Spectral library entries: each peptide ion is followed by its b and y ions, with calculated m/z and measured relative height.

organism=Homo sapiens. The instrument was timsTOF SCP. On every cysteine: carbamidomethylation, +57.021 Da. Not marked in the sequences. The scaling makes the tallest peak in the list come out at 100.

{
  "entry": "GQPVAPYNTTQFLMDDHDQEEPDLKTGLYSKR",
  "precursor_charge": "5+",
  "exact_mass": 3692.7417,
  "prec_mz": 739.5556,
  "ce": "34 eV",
  "m_z": [283.140, 362.211, 382.208, 390.246, 453.246, 476.782, 533.324, 550.298, 553.309, 590.838, 639.364, 666.393, 703.886, 713.362, 723.415, 768.407, 824.462, 827.405, 832.436, 889.950, 958.479],
  "I": [64, 70, 75, 11, 50, 40, 58, 58, 69, 85, 37, 41, 36, 73, 45, 9, 92, 100, 49, 39, 78],
  "annotation": ["b3", "y6++", "b4", "y3", "b5", "y8++", "y9++", "b6", "y4", "y10++", "y11++", "y5", "y12++", "b7", "y6", "y13++", "y7", "b8", "y14++", "y15++", "y16++"]
}

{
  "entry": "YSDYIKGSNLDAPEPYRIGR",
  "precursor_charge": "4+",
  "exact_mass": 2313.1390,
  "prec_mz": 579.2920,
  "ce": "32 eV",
  "m_z": [251.103, 345.224, 366.130, 381.224, 385.690, 494.272, 529.791, 587.304, 770.372, 772.894, 836.942, 890.484],
  "I": [27, 61, 54, 100, 41, 88, 51, 37, 48, 86, 57, 63],
  "annotation": ["b2", "y3", "b3", "y6++", "b6++", "y8++", "y9++", "y10++", "b6", "y14++", "y15++", "y7"]
}

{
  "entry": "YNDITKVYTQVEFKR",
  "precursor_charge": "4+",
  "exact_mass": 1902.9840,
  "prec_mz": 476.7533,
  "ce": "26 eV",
  "m_z": [393.140, 450.282, 454.253, 506.225, 535.785, 579.325, 649.367, 678.393, 699.891, 806.452, 834.436, 907.500, 1070.563],
  "I": [54, 73, 9, 39, 58, 68, 84, 81, 69, 55, 24, 73, 100],
  "annotation": ["b3", "y3", "y7++", "b4", "y8++", "y4", "y10++", "y5", "y11++", "y6", "b7", "y7", "y8"]
}

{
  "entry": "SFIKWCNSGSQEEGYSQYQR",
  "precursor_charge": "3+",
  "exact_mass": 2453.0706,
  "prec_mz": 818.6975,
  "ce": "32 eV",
  "m_z": [235.108, 303.178, 348.192, 422.701, 466.241, 468.723, 476.287, 515.733, 580.254, 584.266, 594.299, 644.284, 648.296, 662.366, 681.331, 687.800, 712.817, 716.310, 759.826, 777.338, 805.849, 822.397, 844.395, 887.380, 901.416, 936.440, 989.903, 1023.472, 1030.459, 1053.950, 1080.493, 1110.492, 1159.501, 1287.560],
  "I": [16, 26, 32, 28, 78, 58, 28, 51, 34, 28, 31, 32, 13, 9, 100, 28, 47, 10, 16, 49, 18, 15, 32, 19, 65, 23, 19, 31, 28, 22, 30, 18, 13, 9],
  "annotation": ["b2", "y2", "b3", "y6++", "y3", "b7++", "b4", "y8++", "y9++", "b10++", "y4", "y10++", "b11++", "b5", "y5", "y11++", "b12++", "y12++", "y13++", "b13++", "b14++", "b6", "y6", "b15++", "y7", "b7", "y16++", "b8", "y8", "y17++", "b9", "y18++", "y9", "y10"]
}

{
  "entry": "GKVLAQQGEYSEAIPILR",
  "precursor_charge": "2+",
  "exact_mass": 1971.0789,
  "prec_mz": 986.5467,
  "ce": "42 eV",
  "m_z": [469.313, 498.340, 725.430, 898.536, 1061.599, 1247.663],
  "I": [67, 100, 63, 76, 52, 72],
  "annotation": ["b5", "y4", "b7", "y8", "y9", "y11"]
}

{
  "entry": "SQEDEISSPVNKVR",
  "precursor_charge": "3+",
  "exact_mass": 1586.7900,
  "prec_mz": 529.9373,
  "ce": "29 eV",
  "m_z": [216.098, 308.200, 345.140, 356.727, 400.243, 402.282, 443.759, 460.167, 500.301, 516.325, 564.822, 589.210, 615.394, 622.336, 686.857, 702.294, 712.446, 750.886, 789.326, 799.478, 886.510, 999.595, 1243.664],
  "I": [15, 16, 16, 37, 26, 22, 34, 27, 48, 100, 32, 19, 17, 54, 50, 25, 78, 22, 10, 6, 49, 7, 14],
  "annotation": ["b2", "y5++", "b3", "y6++", "y7++", "y3", "y8++", "b4", "y9++", "y4", "y10++", "b5", "y5", "y11++", "y12++", "b6", "y6", "y13++", "b7", "y7", "y8", "y9", "y11"]
}